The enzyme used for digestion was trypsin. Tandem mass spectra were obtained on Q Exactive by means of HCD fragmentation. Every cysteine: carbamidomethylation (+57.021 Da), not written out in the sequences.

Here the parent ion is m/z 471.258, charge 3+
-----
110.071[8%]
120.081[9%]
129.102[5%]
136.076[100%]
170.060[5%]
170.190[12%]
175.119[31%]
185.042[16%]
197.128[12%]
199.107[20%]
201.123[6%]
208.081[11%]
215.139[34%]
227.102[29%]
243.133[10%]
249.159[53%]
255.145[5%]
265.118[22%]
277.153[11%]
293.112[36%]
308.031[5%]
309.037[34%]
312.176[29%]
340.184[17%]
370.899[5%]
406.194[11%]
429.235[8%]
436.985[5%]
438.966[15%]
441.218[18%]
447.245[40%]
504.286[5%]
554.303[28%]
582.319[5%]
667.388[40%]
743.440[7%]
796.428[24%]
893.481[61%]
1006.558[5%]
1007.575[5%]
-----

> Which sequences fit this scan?
LYELPELLEHR
Confidence: high, 99%
Could also be: none

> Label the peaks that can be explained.
  136.076 Y immonium
  893.481 y7
  249.159 a2
  667.388 y5
  447.245 y7++
  293.112 int YE
  215.139 int EL-CO
  175.119 y1
  312.176 y2
  227.102 int PE
  554.303 y4
  796.428 y6
  265.118 int YE-CO
  199.107 int PE-CO
  441.218 y3
  340.184 int ELP
  277.153 b2
  406.194 b3
  243.133 int EL
  110.071 H immonium
  1006.558 y8